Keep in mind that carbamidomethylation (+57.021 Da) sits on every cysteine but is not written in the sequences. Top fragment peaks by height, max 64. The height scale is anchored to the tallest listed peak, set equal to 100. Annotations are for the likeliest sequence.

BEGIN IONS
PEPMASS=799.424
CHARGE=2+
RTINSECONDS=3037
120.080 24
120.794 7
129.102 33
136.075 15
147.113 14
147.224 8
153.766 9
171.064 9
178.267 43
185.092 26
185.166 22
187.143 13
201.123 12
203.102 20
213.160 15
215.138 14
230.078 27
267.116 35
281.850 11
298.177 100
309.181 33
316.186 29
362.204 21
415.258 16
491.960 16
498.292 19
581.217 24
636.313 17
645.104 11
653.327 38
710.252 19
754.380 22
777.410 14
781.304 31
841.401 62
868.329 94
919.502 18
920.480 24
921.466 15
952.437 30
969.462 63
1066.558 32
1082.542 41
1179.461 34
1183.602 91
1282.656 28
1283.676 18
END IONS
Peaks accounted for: 298.177 -> b3-18, 1183.602 -> y11, 969.462 -> y9, 841.401 -> y8, 1082.542 -> y10, 653.327 -> y6, 129.102 -> y1-18, 952.437 -> y9-17, 316.186 -> b3, 1282.656 -> y12, 185.092 -> b2-18, 120.080 -> Imm-F, 754.380 -> y7, 185.166 -> int. LV-28, 362.204 -> y3, 203.102 -> b2, 498.292 -> b5-18, 415.258 -> b4, 213.160 -> int. LV, 215.138 -> int. TL, 147.113 -> y1, 187.143 -> int. TL-28, 201.123 -> int. VT
Shortlist:
1. TTLVTIQSTGSFSQK - 99%
Mods: none | Chemical formula: C69H116N18O25 | Bonds covered: 10 of 14 | Source protein: Murinoglobulin-1 (Mug1, P28665) | Protein positions: 1277-1291 | Protein's organism: Mus musculus | Precursor neutral mass: 1596.833 Da | Stretches of unproven order: G10-F12, S13-Q14

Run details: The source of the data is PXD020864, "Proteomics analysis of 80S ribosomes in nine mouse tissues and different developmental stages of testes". Organism of origin: Mus musculus. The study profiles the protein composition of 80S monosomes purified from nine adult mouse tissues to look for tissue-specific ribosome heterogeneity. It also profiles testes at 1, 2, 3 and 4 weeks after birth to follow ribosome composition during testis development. Digest: trypsin. Precursors were fragmented using HCD; instrument: Orbitrap Fusion Lumos.